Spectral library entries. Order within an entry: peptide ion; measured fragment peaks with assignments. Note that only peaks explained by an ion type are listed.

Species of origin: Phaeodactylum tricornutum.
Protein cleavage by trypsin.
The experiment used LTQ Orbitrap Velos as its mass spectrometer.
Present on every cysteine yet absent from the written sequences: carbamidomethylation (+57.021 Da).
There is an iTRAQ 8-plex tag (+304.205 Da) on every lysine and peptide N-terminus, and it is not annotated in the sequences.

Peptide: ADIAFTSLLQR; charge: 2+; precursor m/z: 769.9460
pk 101.071 0.069 imm Q
pk 112.087 0.068 imm R-NH3
pk 158.092 0.088 y_1-NH3
pk 175.119 0.734 y_1
pk 201.124 0.097 internal SL
pk 242.150 0.125 internal LQ
pk 286.151 0.239 y_2-NH3
pk 300.154 0.171 internal DIA
pk 302.169 0.059 internal TSL
pk 303.177 0.123 y_2
pk 348.251 0.083 a_1
pk 376.247 0.492 b_1
pk 399.235 0.130 y_3-NH3
pk 416.261 0.126 y_3
pk 491.273 1.000 b_2
pk 529.343 0.097 y_4
pk 604.355 0.239 b_3
pk 616.378 0.143 y_5
pk 675.394 0.365 b_4
pk 717.426 0.190 y_6
pk 822.469 0.127 b_5
pk 864.494 0.220 y_7
pk 935.530 0.369 y_8
pk 992.529 0.100 b_7-H2O
pk 1010.536 0.063 b_7
pk 1048.616 0.679 y_9
pk 1163.642 0.286 y_10
Probability correct: 0.99